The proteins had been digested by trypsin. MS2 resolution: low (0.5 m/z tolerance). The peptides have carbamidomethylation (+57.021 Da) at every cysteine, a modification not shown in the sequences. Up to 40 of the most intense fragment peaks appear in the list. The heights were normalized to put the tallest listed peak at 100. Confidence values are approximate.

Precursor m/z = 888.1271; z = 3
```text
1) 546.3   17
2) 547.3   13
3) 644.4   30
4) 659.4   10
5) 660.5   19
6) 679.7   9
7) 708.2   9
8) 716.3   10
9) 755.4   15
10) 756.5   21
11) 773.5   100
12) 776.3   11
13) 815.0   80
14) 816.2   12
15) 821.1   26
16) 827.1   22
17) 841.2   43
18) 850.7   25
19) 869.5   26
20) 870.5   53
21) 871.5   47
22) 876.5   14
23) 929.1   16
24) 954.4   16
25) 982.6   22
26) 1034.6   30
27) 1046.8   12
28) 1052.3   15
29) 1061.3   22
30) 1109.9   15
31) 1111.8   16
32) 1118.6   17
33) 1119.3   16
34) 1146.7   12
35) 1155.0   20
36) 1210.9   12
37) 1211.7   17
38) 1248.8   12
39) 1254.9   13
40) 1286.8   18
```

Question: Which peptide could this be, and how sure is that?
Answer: IAELDK[Label:13C(6)15N(2)]QIDHDQHELLNASELSK[Label:13C(6)15N(2)]
Match confidence: 99%

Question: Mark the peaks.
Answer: 756.5 y7, 869.5 y8, 982.6 y9, 1111.8 y10, 1248.8 y11, 815.0 y14++, 929.1 y16++, 1061.3 y18++, 1118.6 y19++, 827.1 y21+++, 850.7 y22+++, 1034.6 b9, 1286.8 b11, 776.3 b13++, 841.2 b14++, 954.4 b16++, 1046.8 b18++, 1155.0 b20++, 1254.9 b22++, 1052.3 y18-H2O++, 660.5 b6-H2O, 708.2 b12++ or y18+++

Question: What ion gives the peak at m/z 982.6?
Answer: At m/z 982.6 the ion is y9, which denotes the last 9 residues (LLNASELSK), charge 1+.

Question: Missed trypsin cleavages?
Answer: Missed cleavages: none.

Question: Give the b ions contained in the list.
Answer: b9, b11, b13, b14, b16, b18, b20 and b22.